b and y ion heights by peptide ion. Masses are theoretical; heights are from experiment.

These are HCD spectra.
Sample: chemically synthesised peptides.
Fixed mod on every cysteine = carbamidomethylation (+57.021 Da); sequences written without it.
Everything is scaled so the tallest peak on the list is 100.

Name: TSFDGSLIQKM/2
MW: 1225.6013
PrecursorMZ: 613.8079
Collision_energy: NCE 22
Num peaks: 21
150.0583 10 y1+
189.0870 62 b2+
278.1533 53 y2+
336.1554 6 b3+
406.2119 34 y3+
451.1823 21 b4+
519.2960 26 y4+
519.7681 72 y9++
539.2824 12 b10++
563.2841 12 y10++
595.2358 10 b6+
632.3800 14 y5+
708.3199 14 b7+
719.4120 14 y6+
776.4335 45 y7+
821.4039 26 b8+
891.4604 64 y8+
949.4625 34 b9+
1038.5288 100 y9+
1077.5575 9 b10+
1125.5609 14 y10+

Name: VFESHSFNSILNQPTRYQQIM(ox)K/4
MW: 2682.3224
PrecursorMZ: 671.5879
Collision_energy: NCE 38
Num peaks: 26
147.1128 56 y1+
247.1441 43 b2+
294.1482 100 y2+
394.2096 8 y9+++
407.2323 28 y3+
474.7141 11 b8++
535.2908 12 y4+
550.2995 10 y13+++
590.8108 47 y9++
600.2776 21 b5+
654.8401 7 y10++
663.3494 15 y5+
687.3097 25 b6+
711.8616 27 y11++
741.0443 7 y18+++
768.4036 42 y12++
824.9456 6 y13++
826.4128 5 y6+
834.3781 16 b7+
868.4616 5 y14++
948.4210 22 b8+
982.5139 7 y7+
999.0173 6 y16++
1035.4530 42 b9+
1148.5371 7 b10+
1180.6143 33 y9+

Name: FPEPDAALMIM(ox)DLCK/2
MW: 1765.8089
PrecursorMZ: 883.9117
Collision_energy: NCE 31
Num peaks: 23
147.1128 20 y1+
245.1284 100 b2+
307.1435 68 y2+
374.1711 100 b3+
420.2275 27 y3+
535.2545 31 y4+
586.2507 18 b5+
657.2878 4 b6+
682.2899 34 y5+
697.3298 53 y12++
728.3250 17 b7+
795.3739 41 y6+
810.3775 17 y14++
841.4091 24 b8+
926.4144 58 y7+
972.4495 22 b9+
1039.4984 41 y8+
1085.5336 6 b10+
1110.5356 26 y9+
1181.5728 22 y10+
1296.5996 15 y11+
1393.6525 85 y12+
1522.6949 22 y13+

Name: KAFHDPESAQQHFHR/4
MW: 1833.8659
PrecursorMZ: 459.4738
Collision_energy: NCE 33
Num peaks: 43
175.1190 96 y1+
200.1394 3 b2+
230.1268 2 y3++
242.6370 33 b4++
298.6562 21 y4++
300.1505 48 b5++
312.1779 60 y2+
337.5020 1 y8+++
347.2078 7 b3+
348.6768 3 b6++
362.6855 3 y5++
412.8671 61 y10+++
413.1981 53 b7++
413.8633 5 b11+++
426.7148 8 y6++
451.2094 7 y11+++
456.7141 4 b8++
459.2463 100 y3+
462.2334 21 y7++
484.2667 17 b4+
492.2327 9 b9++
496.8958 25 y12+++
505.7494 75 y8++
545.9186 6 y13+++
556.2620 4 b10++
569.5976 11 y14+++
570.2707 41 y9++
596.3052 46 y4+
599.2936 21 b5+
618.7971 74 y10++
620.2913 5 b11++
676.3105 12 y11++
724.3638 20 y5+
744.8400 3 y12++
818.3742 1 y13++
825.3890 1 b7+
852.4224 10 y6+
923.4595 4 y7+
983.4581 2 b9+
1010.4915 11 y8+
1111.5167 1 b10+
1139.5341 3 y9+
1236.5868 1 y10+

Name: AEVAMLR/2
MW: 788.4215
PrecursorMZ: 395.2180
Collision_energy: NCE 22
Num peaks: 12
175.1190 18 y1+
201.0870 59 b2+
245.6440 1 y4++
288.2030 32 y2+
295.1782 8 y5++
300.1554 9 b3+
371.1925 3 b4+
419.2435 19 y3+
490.2806 59 y4+
502.2330 1 b5+
589.3490 100 y5+
718.3916 4 y6+

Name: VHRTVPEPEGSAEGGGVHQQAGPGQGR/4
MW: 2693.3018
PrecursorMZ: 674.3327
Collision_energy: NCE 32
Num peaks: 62
175.1190 2 y1+
232.1404 5 y2+
237.1346 8 b2+
247.6453 1 b4++
257.6403 2 y5++
286.1510 1 y6++
297.1795 11 b5++
321.6695 1 y7++
345.7059 13 b6++
360.1990 1 y3+
393.2357 4 b3+
410.2272 43 b7++
417.2205 2 y4+
449.7281 1 y9++
458.7536 17 b8++
494.2834 6 b4+
502.5783 1 y16+++
514.2732 14 y5+
518.2576 18 y10++
523.2749 21 b9++
551.7856 11 b10++
567.7917 2 y11++
571.2947 19 y6+
593.3518 63 b5+
595.3016 9 b11++
596.3025 5 y12++
624.8132 12 y13++
625.9612 85 y20+++
630.8202 5 b12++
642.3318 15 y7+
653.3240 63 y14++
690.4045 2 b6+
695.3415 8 b13++
701.3264 5 y22+++
717.8453 45 y15++
723.8522 1 b14++
734.3492 1 y23+++
753.3638 34 y16++
770.3904 14 y8+
780.8737 1 b16++
796.8798 19 y17++
819.4471 100 b7+
820.0654 6 y25+++
825.3906 66 y18++
830.4079 1 b17++
865.7518 2 y26+++
889.9119 17 y19++
898.4490 12 y9+
898.9374 1 b18++
938.4382 32 y20++
1002.9595 2 y21++
1035.5078 8 y10+
1045.5425 6 b9+
1051.4860 1 y22++
1102.5640 3 b10+
1134.5763 1 y11+
1189.5961 1 b11+
1191.5978 1 y12+
1248.6193 1 y13+
1260.6024 1 b26++
1260.6332 1 b12+
1305.6406 2 y14+

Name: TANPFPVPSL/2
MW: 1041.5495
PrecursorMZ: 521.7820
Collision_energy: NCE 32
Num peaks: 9
132.1019 23 y1+
173.0921 13 b2+
219.1339 27 y2+
287.1350 10 b3+
316.1867 100 y3+
384.1878 7 b4+
531.2562 10 b5+
628.3090 10 b6+
727.3774 11 b7+

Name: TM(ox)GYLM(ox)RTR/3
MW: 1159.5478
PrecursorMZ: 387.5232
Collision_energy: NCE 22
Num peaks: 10
175.1190 1 y1+
249.0903 5 b2+
276.1666 1 y2+
290.1552 1 y4++
306.1118 1 b3+
346.6972 3 y5++
428.2289 7 y6++
456.7396 100 y7++
469.1751 1 b4+
530.2573 24 y8++